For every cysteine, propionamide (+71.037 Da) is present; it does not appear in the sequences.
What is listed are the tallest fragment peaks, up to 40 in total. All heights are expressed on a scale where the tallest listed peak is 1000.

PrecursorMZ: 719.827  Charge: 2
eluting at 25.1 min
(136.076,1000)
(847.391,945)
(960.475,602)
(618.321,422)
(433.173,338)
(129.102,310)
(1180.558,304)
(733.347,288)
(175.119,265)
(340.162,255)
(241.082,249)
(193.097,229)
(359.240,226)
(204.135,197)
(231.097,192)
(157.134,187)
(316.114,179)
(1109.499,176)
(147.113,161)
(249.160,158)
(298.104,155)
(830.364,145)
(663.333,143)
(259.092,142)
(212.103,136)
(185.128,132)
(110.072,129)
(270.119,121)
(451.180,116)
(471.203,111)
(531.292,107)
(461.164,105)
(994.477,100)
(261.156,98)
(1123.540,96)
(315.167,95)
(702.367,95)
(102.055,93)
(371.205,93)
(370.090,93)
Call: EEGYINDSGDAIR [99%]
Molecular formula: C59H91N17O25
Calculated mass: 1437.6372 Da
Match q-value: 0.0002
Order not shown by the fragments: G9-D10, A11-I12
Fragment matches:
(136.076,1000) imm(Y)
(847.391,945) y8
(960.475,602) y9
(618.321,422) y6
(433.173,338) none
(129.102,310) none
(1180.558,304) y11
(733.347,288) y7
(175.119,265) y1
(340.162,255) none
(241.082,249) b2-H2O
(193.097,229) none
(359.240,226) y3
(204.135,197) none
(231.097,192) a2
(157.134,187) int(AI-CO)
(316.114,179) b3
(1109.499,176) none
(147.113,161) none
(249.160,158) none
(298.104,155) b3-H2O
(830.364,145) y8-NH3
(663.333,143) none
(259.092,142) b2
(212.103,136) none
(185.128,132) int(AI)
(110.072,129) none
(270.119,121) none
(451.180,116) none
(471.203,111) none
(531.292,107) y5
(461.164,105) b4-H2O
(994.477,100) none
(261.156,98) none
(1123.540,96) y10
(315.167,95) none
(702.367,95) none
(102.055,93) a1
(371.205,93) none
(370.090,93) none

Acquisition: The digest was prepared with trypsin. Spectra were acquired on Q Exactive.